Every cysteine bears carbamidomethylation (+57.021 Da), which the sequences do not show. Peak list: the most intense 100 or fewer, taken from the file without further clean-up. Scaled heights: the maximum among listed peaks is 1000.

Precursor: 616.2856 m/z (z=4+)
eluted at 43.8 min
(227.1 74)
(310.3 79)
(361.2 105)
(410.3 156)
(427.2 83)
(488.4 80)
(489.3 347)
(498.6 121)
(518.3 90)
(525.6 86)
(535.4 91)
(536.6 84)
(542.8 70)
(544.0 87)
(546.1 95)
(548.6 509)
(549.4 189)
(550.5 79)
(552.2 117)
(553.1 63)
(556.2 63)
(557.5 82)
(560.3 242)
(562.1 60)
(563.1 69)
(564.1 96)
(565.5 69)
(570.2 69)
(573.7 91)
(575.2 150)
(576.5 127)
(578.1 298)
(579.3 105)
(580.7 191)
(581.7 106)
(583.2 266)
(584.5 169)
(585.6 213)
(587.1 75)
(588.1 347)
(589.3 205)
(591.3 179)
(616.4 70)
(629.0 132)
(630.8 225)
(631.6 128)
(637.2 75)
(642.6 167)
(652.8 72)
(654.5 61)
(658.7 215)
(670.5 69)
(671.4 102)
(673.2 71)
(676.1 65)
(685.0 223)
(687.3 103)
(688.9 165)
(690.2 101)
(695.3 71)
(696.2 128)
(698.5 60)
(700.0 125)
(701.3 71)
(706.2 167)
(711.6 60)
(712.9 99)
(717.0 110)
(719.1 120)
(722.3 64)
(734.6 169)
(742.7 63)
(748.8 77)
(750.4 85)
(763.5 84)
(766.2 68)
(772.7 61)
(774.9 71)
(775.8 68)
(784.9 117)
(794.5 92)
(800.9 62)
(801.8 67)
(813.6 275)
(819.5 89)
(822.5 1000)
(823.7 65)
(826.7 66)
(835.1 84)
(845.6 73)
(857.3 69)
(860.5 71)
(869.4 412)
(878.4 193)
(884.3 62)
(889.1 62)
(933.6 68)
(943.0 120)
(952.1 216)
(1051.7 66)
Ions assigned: y3 (361.2) | y4 (489.3) | y15 3+ (548.6) | y5 (560.3) | b6-H2O (575.2) | b7 (690.2) | b13 2+ (698.5) | y7 (794.5) | y15 2+ (822.5) | b16 2+ (835.1) | b17-H2O 2+ (869.4) | b18 2+ (952.1)
Assignment: M[+15.9949]AESTGPEPTQLHDSASFAQVSR (99%)
Modifications: oxidation on M1
Elemental formula: C102H160N30O39S
Theoretical neutral mass: 2461.1180 Da
Precursor mass error: -1.9 ppm
Explained intensity: 25%
Bonds covered: 7 of 22
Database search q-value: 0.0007
Precursor neutral mass: 2461.113 Da

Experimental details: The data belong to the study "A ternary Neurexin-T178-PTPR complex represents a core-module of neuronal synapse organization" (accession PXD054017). Organisms in this study: Mus musculus and Rattus norvegicus. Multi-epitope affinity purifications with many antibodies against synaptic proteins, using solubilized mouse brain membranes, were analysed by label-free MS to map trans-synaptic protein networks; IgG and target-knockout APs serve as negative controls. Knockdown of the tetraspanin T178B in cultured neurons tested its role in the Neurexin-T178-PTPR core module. The sample: material: brain membrane fraction; treatment: affinity purification with anti-NRX1A; method: Orbitrap Elite, CID top10. Protein digestion was performed with trypsin. Fragment ions were generated by CID. Fragment m/z values are accurate only to about 0.5.